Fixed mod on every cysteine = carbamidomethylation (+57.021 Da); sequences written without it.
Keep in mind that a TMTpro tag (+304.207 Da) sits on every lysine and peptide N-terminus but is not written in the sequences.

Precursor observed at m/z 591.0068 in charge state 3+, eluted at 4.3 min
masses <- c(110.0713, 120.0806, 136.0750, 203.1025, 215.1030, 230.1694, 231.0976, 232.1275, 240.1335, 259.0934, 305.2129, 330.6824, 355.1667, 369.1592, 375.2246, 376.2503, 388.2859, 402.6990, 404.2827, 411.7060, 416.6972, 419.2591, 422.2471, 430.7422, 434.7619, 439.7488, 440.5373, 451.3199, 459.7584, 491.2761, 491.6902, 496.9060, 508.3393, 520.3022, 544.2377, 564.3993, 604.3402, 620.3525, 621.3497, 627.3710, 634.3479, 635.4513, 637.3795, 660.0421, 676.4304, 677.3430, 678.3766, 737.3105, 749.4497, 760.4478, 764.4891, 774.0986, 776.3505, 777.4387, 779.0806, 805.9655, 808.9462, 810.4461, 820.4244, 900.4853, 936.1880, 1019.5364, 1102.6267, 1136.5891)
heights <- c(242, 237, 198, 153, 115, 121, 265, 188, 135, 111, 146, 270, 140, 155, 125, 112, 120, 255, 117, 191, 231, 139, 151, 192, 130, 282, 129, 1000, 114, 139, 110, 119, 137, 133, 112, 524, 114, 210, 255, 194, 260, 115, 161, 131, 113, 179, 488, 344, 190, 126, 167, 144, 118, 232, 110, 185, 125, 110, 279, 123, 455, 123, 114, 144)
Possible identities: {"NTTGVTEEALK": 0.99}
Modified residues: only the fixed ones | Molecular formula: C64[13C]14H133N15[15N]4O26 | Precursor mass error: -1.9 ppm | Bonds covered: 9 of 10 | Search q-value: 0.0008 | Organism: Homo sapiens | Precursor neutral mass: 1769.999 Da
Identified fragments: 305.2129 [cleaved tag] | 419.2591 [b1+] | 451.3199 [y1+] | 520.3022 [b2+] | 564.3993 [y2+] | 621.3497 [b3+] | 635.4513 [y3+] | 678.3766 [b4+] | 749.4497 [a5+] | 764.4891 [y4+] | 777.4387 [b5+] | 1136.5891 [b8+]

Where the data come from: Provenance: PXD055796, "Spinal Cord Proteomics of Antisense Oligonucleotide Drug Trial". Sample species: Homo sapiens. Experimental condition: run type: fraction series; material: spinal cord tissue; extract: high-pH reversed-phase peptide fraction; fraction: 55. Enzyme: trypsin. The peptide ions were fragmented by HCD; the mass spectrometer was Orbitrap Astral.